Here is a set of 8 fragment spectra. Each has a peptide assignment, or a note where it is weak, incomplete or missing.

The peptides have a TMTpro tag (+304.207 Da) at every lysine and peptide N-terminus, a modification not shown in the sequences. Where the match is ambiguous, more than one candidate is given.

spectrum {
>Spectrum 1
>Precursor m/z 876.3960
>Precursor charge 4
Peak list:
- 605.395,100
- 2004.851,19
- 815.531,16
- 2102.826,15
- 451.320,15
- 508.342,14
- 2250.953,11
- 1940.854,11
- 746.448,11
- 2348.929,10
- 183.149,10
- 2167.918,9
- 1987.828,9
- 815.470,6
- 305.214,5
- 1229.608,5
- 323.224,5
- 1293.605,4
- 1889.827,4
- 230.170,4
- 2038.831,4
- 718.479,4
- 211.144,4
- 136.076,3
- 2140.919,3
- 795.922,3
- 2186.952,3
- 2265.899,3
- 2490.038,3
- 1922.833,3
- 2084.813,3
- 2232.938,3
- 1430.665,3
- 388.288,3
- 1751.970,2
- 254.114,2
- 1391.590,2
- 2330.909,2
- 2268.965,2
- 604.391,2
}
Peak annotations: 451.320 y1; 508.342 y2; 605.395 y3; 718.479 y4; 815.531 y5; 746.448 b4; 1391.590 b9; 2102.826 b15; 2265.899 b16; 815.470 b5-H3PO4; 1293.605 b9-H3PO4; 1430.665 b10-H3PO4; 1889.827 b14-H3PO4; 2004.851 b15-H3PO4; 2038.831 b15-CH4SO; 2084.813 b15-H2O; 2167.918 b16-H3PO4; 2268.965 b17-H3PO4; 2348.929 b17-H2O; 183.149 int. PL-CO; 211.144 int. PL; 136.076 Y immonium; 305.214 intact tag
Likeliest peptide: GRLDS[Phospho]SEM[Oxidation]DHSENEDYTM[Oxidation]SSPLPGK 0.70; alternatively GRLDSS[Phospho]EM[Oxidation]DHSENEDYTM[Oxidation]SSPLPGK 0.30
Positional isomers that this scan does not fully resolve.

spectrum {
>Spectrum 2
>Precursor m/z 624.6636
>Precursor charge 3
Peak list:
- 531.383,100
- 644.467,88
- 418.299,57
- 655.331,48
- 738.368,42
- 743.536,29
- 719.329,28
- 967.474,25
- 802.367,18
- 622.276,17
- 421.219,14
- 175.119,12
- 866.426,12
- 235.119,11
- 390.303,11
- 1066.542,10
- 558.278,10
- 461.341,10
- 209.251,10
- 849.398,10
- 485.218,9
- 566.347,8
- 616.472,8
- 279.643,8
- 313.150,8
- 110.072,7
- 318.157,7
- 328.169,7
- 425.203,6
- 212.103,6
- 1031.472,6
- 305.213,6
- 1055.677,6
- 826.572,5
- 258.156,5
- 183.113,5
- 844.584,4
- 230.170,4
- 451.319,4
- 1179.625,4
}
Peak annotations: 175.119 y1; 485.218 y3; 622.276 y4; 719.329 y5; 418.299 b1; 531.383 b2; 644.467 b3; 743.536 b4; 844.584 b5; 258.156 y2-CH4SO; 421.219 y3-CH4SO; 558.278 y4-CH4SO; 655.331 y5-CH4SO; 802.367 y6-H3PO4; 1031.472 y8-H3PO4; 826.572 b5-H2O; 1055.677 b7-H3PO4; 390.303 a1; 616.472 a3; 235.119 int. PH; 110.072 H immonium; 305.213 intact tag
Likeliest peptide: ILIVTQT[Phospho]PHYM[Oxidation]R 0.99
Modified residues: phosphorylation on T7 and oxidation on M11
Calculated mass: 1870.9701 Da
Share of listed intensity explained: 73%
Bond coverage: 9 of 11

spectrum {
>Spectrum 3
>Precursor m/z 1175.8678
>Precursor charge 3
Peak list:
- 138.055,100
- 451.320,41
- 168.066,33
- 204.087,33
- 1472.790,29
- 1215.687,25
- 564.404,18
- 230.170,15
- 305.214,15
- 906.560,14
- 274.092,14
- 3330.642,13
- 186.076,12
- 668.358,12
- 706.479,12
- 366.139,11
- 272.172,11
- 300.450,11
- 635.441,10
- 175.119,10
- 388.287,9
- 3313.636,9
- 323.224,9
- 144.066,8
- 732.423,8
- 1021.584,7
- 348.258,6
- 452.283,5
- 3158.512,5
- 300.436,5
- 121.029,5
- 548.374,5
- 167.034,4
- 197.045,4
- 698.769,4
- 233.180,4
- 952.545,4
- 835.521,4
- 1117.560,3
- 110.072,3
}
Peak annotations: 451.320 y1; 564.404 y2; 635.441 y3; 706.479 y4; 835.521 y5; 906.560 y6; 1021.584 y7; 452.283 b1; 668.358 b3; 1215.687 b5; 305.214 intact tag
Likeliest peptide: FTDKDQQPS[Phospho]GS[Phospho]EGEDDDAEAALK 0.90
Modified residues: phosphorylation on S9 and phosphorylation on S11
Calculated mass: 3524.6055 Da
Share of listed intensity explained: 30%
Bond coverage: 10 of 22

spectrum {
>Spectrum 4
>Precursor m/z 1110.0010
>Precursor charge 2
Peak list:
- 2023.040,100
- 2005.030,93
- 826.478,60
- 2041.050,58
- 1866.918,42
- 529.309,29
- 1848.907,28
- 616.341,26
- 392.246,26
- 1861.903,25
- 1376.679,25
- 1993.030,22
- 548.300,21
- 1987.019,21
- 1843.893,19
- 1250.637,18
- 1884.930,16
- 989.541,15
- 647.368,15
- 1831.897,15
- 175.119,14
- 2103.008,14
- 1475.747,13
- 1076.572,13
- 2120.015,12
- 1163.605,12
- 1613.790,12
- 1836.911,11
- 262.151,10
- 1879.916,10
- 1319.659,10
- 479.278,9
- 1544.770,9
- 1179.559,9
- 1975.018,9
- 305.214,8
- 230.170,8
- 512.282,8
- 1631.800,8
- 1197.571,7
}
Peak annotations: 175.119 y1; 262.151 y2; 529.309 y5; 616.341 y6; 826.478 y8; 989.541 y9; 1076.572 y10; 1163.605 y11; 1250.637 y12; 392.246 b1; 479.278 b2; 512.282 y5-NH3; 1319.659 y13-H3PO4; 1376.679 y14-H3PO4; 1475.747 y15-H3PO4; 548.300 b3-H3PO4; 647.368 b4-H3PO4; 305.214 intact tag
Likeliest peptide: SSS[Phospho]VGS[Phospho]SSSYPISPAVSR 0.95
Modified residues: phosphorylation on S3 and phosphorylation on S6
Calculated mass: 2217.9881 Da
Share of listed intensity explained: 38%
Bond coverage: 11 of 17

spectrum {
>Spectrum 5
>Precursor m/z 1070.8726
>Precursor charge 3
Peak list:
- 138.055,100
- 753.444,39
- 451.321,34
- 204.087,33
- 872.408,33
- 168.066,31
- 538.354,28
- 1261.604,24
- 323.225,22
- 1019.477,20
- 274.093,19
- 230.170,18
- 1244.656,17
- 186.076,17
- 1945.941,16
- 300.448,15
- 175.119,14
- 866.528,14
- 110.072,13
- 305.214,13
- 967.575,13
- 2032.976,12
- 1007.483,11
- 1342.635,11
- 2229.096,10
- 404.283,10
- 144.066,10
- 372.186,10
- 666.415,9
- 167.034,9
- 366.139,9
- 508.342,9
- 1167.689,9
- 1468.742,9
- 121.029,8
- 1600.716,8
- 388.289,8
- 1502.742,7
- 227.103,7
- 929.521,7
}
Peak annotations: 451.321 y1; 538.354 y2; 666.415 y3; 753.444 y4; 866.528 y5; 967.575 y6; 1167.689 y8; 404.283 b1; 1342.635 b9; 1600.716 b11; 1244.656 b9-H3PO4; 1502.742 b11-H3PO4; 1945.941 b15-H3PO4; 2032.976 b16-H3PO4; 305.214 intact tag
Likeliest peptide: VLSRNS[Phospho]ADDEELTNDSLTLSQSK 0.55; alternatively VLS[Phospho]RNSADDEELTNDSLTLSQSK 0.45
Positional isomers that this scan does not fully resolve.

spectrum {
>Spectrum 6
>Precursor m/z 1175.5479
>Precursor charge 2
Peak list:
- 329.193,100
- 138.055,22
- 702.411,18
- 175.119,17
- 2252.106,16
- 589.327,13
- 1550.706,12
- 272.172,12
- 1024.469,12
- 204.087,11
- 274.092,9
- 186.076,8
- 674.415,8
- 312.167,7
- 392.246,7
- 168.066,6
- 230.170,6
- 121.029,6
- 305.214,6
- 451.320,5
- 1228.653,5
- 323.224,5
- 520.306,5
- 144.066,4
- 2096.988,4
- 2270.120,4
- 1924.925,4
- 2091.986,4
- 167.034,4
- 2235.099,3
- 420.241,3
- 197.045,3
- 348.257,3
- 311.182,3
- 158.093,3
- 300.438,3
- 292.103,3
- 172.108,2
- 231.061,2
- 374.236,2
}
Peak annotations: 175.119 y1; 329.193 y3; 1024.469 y9; 1550.706 y14; 392.246 b1; 520.306 b2; 158.093 y1-NH3; 311.182 y3-H2O; 312.167 y3-NH3; 589.327 b3-H3PO4; 702.411 b4-H3PO4; 1228.653 b9-H3PO4; 305.214 intact tag
Likeliest peptide: SQS[Phospho]LPNSLDYTQTSDPGR 0.90
Modified residues: phosphorylation on S3
Calculated mass: 2349.0810 Da
Share of listed intensity explained: 56%
Bond coverage: 6 of 17

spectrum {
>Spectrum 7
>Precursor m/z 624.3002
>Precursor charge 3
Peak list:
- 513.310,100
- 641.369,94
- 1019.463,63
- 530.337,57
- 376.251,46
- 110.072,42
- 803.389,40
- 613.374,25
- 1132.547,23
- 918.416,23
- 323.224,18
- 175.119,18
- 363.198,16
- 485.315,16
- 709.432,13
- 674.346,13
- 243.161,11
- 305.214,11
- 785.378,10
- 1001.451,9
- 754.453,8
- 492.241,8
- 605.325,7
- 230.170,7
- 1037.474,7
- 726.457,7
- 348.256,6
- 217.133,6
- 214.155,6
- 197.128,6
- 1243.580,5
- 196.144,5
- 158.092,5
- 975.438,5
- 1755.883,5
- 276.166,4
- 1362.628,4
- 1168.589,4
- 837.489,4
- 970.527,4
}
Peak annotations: 175.119 y1; 276.166 y2; 363.198 y3; 492.241 y4; 605.325 y5; 376.251 b1; 513.310 b2; 641.369 b3; 754.453 b4; 970.527 b6; 158.092 y1-NH3; 674.346 y6-H3PO4; 803.389 y7-H3PO4; 918.416 y8-H3PO4; 1019.463 y9-H3PO4; 1132.547 y10-H3PO4; 837.489 b5-H2O; 1168.589 b8-H3PO4; 1362.628 b9-NH3; 348.256 a1; 485.315 a2; 613.374 a3; 726.457 a4; 110.072 H immonium; 305.214 intact tag
Likeliest peptide: AHQITDES[Phospho]LESTR 0.99
Modified residues: phosphorylation on S8
Calculated mass: 1869.8794 Da
Share of listed intensity explained: 78%
Bond coverage: 10 of 12

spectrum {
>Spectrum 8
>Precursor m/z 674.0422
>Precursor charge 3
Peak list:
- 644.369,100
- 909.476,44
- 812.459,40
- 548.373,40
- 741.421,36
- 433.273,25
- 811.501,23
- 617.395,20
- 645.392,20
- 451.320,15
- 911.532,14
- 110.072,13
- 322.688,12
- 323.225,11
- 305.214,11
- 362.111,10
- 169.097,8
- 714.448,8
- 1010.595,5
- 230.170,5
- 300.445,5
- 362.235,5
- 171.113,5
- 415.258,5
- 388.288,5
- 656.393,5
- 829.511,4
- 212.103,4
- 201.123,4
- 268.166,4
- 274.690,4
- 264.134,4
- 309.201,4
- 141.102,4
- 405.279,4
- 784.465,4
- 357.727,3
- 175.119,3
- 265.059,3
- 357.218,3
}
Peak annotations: 451.320 y1; 548.373 y2; 274.690 y2^2; 909.476 y5; 362.235 b1; 433.273 b2; 644.369 b4; 741.421 b5; 812.459 b6; 911.532 b7; 1010.595 b8; 617.395 y3-H3PO4; 309.201 y3-H3PO4^2; 714.448 y4-H3PO4; 357.727 y4-H3PO4^2; 811.501 y5-H3PO4; 415.258 b2-H2O; 405.279 a2; 784.465 a6; 141.102 int. AP-CO; 169.097 int. AP; 171.113 int. AV; 201.123 int. VT; 212.103 int. PN; 265.059 int. PS[Phospho]; 268.166 int. PAV; 362.111 int. PPS[Phospho]; 305.214 intact tag
Likeliest peptide: GAPNPAVVTPPS[Phospho]PK 0.99
Modified residues: phosphorylation on S12
Calculated mass: 2019.1051 Da
Share of listed intensity explained: 83%
Bond coverage: 10 of 13

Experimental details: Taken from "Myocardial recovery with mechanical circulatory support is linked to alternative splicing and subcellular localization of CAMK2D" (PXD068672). The sample under study is from Homo sapiens. Proteins were proteolysed with trypsin. The mass spectrometer used for acquisition was Q Exactive HF-X. The software merged each recognised isotope cluster into one peak at charge 1.